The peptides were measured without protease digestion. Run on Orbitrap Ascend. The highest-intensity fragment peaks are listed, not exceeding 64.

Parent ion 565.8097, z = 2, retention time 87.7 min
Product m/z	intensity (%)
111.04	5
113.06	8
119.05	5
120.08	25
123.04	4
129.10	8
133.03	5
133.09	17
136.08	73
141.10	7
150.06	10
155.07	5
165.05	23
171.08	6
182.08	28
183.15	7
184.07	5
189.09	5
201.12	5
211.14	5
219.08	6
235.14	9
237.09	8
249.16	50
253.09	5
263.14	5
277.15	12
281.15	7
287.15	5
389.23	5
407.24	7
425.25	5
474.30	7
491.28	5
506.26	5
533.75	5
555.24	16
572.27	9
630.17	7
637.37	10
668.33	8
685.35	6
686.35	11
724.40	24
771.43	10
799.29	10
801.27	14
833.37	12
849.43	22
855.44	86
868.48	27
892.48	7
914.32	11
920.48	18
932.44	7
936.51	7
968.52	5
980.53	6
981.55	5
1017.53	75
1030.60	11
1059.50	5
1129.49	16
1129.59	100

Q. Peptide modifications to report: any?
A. Nope.

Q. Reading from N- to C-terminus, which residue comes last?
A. M, that is, methionine.

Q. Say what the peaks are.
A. y9 at 1017.53 | b8 at 868.48 | y7 at 849.43 | y8 at 920.48 | y1 at 150.06 | a2 at 183.15 | y2 at 263.14 | b2 at 211.14 | b9^2 at 491.28 | y4 at 506.26 | b9 at 981.55

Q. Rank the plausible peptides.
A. LPAETIKDLM
Confidence: high